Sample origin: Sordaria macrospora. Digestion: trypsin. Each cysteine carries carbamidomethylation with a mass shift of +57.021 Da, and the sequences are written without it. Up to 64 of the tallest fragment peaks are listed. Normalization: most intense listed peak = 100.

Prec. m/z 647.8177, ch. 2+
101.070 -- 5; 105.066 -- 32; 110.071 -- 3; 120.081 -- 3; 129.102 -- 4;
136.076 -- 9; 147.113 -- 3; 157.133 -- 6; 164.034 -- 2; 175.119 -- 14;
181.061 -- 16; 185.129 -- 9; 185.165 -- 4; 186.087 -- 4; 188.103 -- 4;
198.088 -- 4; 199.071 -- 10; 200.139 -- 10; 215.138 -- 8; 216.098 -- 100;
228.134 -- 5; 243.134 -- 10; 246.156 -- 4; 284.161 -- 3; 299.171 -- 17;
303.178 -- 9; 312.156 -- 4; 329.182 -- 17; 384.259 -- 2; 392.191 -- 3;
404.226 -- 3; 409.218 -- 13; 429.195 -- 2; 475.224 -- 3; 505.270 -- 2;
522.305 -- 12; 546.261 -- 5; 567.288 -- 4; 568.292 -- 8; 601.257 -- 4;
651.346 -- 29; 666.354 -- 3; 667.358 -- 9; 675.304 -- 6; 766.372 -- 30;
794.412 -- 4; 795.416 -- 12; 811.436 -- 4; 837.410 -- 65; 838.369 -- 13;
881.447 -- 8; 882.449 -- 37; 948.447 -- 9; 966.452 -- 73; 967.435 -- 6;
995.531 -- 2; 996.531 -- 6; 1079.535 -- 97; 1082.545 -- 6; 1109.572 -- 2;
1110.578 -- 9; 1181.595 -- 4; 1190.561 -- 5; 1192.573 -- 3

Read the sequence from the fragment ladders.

The uncharged mass of the precursor at m/z 647.8177 (2+) is 1293.621 Da.

y ladder, read from the C-terminal end, beginning with water plus a proton (19.018):
y1 175.119: +156.101 = R
y2 246.156: +71.037 = A
y3 409.218: +163.062 = Y
y4 522.305: +113.087 = L/I
y5 651.346: +129.041 = E
y6 766.372: +115.026 = D
y7 837.410: +71.038 = A
y8 966.452: +129.042 = E
y9 1079.535: +113.083 = L/I
Going from the last y ion to the whole peptide (MH+): 215.09 = a gap (could be N + T, or Q + S, in either order)

b series, N-terminal end first, starting from the mass of a proton (1.007):
b2 216.098: +215.091 = a gap (could be N + T, or Q + S, in either order)
b3 329.182: +113.084 = L/I

The steps fix [gap 215.091]LEADELYAR, where a mass stands for residues that they leave open. Any L could be I.

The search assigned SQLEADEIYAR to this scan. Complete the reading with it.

Gap 215.091 -> SQ (215.091)
Calculated mass 1293.620 Da; observed 1293.621 Da.

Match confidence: 99%
Annotated peaks: y1 = 175.119; y2 = 246.156; y3 = 409.218; y4 = 522.305; y5 = 651.346; y6 = 766.372; y7 = 837.410; y8 = 966.452; y9 = 1079.535; b2 = 216.098; b3 = 329.182; y3-NH3 = 392.191; y8-H2O = 948.447; y10-NH3 = 1190.561; b2-H2O = 198.088; b2-NH3 = 199.071; b3-NH3 = 312.156; a2 = 188.103; int. LE-CO = 215.138; int. LE = 243.134; int. LEAD = 429.195; Q immonium = 101.070; Y immonium = 136.076
Likely co-fragmented peptide: IANISQVYTQR (2+), giving b2 = 185.129; b3 = 299.171; y2 = 303.178; y3 = 404.226; y4 = 567.288; y5 = 666.354; y6 = 794.412; y7 = 881.447